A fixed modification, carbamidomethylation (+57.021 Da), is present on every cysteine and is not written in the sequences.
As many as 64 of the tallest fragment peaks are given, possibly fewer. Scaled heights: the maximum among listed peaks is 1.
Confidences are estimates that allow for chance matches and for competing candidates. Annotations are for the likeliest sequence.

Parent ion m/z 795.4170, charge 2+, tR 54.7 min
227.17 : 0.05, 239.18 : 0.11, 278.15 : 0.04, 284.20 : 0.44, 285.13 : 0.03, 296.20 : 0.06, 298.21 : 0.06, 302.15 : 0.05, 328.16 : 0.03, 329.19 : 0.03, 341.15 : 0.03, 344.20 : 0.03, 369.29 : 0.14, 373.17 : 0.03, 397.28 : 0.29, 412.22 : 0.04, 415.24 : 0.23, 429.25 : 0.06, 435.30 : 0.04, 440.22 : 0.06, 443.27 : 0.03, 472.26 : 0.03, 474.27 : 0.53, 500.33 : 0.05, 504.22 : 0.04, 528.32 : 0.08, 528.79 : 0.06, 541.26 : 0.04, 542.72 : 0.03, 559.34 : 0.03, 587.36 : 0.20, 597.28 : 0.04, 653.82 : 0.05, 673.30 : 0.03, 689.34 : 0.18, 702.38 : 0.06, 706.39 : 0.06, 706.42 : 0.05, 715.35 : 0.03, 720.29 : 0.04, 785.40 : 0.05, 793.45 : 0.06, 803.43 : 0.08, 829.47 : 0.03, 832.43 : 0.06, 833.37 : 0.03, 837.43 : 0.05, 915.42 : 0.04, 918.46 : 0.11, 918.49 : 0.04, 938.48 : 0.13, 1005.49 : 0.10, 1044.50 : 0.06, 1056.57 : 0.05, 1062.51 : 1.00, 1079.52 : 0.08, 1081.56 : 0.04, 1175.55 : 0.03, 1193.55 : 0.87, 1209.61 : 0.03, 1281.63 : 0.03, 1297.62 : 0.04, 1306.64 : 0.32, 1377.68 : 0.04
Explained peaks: 278.15 (y2); 474.27 (y4); 587.36 (y5); 702.38 (y6); 803.43 (y7); 918.46 (y8); 1005.49 (y9); 1062.51 (y10); 1193.55 (y11); 597.28 (y11(2+)); 1306.64 (y12); 653.82 (y12(2+)); 284.20 (b3); 397.28 (b4); 528.32 (b5); 1044.50 (y10-H2O); 369.29 (a4); 500.33 (a5); 227.17 (int(II)); 298.21 (int(AII)); 302.15 (int(IMG)); 415.24 (int(IIMG)); 429.25 (int(AIIM))
Top candidate: VAIIMGSDTDLPVMK
How sure: 98%
PTMs: none | Elemental formula: C69H120N16O22S2 | Precursor error: -0.6 ppm | Explained intensity: 71% | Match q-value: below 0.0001 | Precursor neutral mass: 1588.819 Da

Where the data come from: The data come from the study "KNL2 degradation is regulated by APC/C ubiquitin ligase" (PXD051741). The sample is from Arabidopsis thaliana. Recorded for this sample: extract: IgG bead affinity purification, in-gel tryptic digest. Proteolysis: trypsin. The spectra were recorded on maXis.